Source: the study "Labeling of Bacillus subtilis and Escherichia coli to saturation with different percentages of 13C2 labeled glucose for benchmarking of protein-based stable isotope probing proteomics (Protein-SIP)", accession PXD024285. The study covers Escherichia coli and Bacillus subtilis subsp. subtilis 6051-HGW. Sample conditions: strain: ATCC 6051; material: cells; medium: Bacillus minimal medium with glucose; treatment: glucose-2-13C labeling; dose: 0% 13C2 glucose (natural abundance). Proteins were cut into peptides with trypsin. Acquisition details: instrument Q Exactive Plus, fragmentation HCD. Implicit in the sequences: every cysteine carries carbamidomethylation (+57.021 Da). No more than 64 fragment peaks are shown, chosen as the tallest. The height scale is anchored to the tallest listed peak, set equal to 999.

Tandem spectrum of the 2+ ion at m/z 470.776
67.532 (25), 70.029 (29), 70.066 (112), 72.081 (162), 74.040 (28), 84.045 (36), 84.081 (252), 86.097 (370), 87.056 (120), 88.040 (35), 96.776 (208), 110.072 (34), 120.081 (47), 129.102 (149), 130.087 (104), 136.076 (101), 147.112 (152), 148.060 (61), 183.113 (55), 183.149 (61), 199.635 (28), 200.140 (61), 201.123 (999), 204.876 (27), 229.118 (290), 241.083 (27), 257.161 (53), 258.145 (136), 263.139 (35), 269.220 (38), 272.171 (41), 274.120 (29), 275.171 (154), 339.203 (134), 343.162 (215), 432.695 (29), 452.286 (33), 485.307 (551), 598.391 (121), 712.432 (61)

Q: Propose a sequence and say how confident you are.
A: DLNIPIQK (0.99)

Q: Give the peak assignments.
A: 147.11: y1+ +K, 275.17: y2+ +Q, 485.31: y4+ +PI, 598.39: y5+ +I, 712.43: y6+ +N, 229.12: b2+ +DL, 343.16: b3+ +N, 129.10: y1-H2O+, 130.09: y1-NH3+, 257.16: y2-H2O+, 258.15: y2-NH3+, 88.04: a1+, 201.12: a2+, 339.20: int. PIQ, 452.29: int. IPIQ, 70.07: immonium P, 84.05: immonium Q-NH3, 84.08: immonium K-NH3, 86.10: immonium L/I, 87.06: immonium N

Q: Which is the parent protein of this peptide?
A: Purine nucleoside phosphorylase 1 (punA, P46354, Bacillus subtilis), residues 172 to 179.

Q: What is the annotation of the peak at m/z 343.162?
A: The ion at m/z 343.162 is b3+, corresponding to the first 3 residues (DLN), charge 1+.